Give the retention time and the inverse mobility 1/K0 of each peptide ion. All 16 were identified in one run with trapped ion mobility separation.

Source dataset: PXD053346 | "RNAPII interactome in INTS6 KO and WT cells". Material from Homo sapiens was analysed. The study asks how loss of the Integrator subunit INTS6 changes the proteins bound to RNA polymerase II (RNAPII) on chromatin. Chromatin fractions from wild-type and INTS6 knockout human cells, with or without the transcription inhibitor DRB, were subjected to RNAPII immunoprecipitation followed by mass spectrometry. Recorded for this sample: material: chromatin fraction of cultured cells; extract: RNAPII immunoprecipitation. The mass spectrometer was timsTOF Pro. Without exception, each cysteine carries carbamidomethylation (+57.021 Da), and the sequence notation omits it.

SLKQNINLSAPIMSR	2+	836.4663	23.7	1.046
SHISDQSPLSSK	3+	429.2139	10.5	0.713
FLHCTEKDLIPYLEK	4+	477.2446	26.7	0.804
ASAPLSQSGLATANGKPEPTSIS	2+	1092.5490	21.6	1.202
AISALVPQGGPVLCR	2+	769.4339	28.8	0.995
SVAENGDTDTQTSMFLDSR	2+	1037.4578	24.1	1.129
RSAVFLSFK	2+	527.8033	23.2	0.849
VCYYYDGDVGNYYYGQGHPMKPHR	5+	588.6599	20.3	0.848
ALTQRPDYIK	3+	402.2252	13.0	0.735
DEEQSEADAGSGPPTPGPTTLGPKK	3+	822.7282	16.3	0.899
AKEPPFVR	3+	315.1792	12.2	0.663
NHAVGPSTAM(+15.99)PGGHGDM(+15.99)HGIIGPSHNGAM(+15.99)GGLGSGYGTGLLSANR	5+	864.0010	20.4	0.965
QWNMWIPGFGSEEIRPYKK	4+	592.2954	34.0	0.820
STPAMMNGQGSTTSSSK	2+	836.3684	10.7	1.007
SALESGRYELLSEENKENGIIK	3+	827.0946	23.7	1.013
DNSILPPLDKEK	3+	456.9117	21.7	0.708